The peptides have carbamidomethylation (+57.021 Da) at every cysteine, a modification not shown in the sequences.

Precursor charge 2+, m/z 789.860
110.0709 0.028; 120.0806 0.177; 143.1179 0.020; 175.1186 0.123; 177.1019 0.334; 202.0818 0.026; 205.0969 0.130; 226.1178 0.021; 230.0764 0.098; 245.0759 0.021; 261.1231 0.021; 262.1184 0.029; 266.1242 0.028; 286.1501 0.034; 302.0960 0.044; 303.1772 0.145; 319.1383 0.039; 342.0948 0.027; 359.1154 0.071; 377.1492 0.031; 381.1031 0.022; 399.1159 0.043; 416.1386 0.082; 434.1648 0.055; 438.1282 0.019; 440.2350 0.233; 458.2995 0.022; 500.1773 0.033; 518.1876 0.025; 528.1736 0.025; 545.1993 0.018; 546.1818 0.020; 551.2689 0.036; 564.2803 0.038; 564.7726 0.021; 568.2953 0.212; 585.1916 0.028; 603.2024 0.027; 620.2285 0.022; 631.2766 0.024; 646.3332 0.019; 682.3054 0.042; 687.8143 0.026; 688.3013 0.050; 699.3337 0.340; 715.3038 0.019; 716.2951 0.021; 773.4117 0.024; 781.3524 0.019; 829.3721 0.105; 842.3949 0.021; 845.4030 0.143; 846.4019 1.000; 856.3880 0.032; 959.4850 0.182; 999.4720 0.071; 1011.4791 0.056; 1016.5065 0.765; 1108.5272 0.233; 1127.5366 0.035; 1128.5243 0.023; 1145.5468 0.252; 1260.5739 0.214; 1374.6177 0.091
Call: GFNDEGIFMQHQR
Confidence: 99%
Mods: none
Share of listed intensity explained: 82%
Bond coverage: 11 of 12
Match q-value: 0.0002
Measured neutral mass: 1577.705 Da
Interpreted peaks: y6 (846.4019), y8 (1016.5065), y5 (699.3337), a2 (177.1019), y9 (1145.5468), y3 (440.2350), y10 (1260.5739), y4 (568.2953), y7 (959.4850), imm. F (120.0806), y2 (303.1772), b2 (205.0969), y1 (175.1186), y6-17 (829.3721), internal ND (230.0764), y11 (1374.6177), internal NDEG (416.1386), y8-17 (999.4720), b4 (434.1648), internal DEG (302.0960), y5-17 (682.3054), b3 (319.1383), y4-17 (551.2689), y9-18 (1127.5366), y2-17 (286.1501), internal FN (262.1184), internal QH (266.1242), imm. H (110.0709), b6-17 (603.2024), internal ND-28 (202.0818), y11^2 (687.8143), y9-17 (1128.5243), b6 (620.2285), internal DE (245.0759), b5-17 (546.1818), b7-18 (715.3038), b5-18 (545.1993)

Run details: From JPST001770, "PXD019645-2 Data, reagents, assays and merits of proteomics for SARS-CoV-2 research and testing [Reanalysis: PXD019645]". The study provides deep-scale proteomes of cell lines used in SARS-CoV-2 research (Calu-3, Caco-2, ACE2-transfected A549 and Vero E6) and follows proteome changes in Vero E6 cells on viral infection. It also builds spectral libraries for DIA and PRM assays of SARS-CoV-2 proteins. The proteins had been digested by trypsin. Spectra from Orbitrap Fusion Lumos.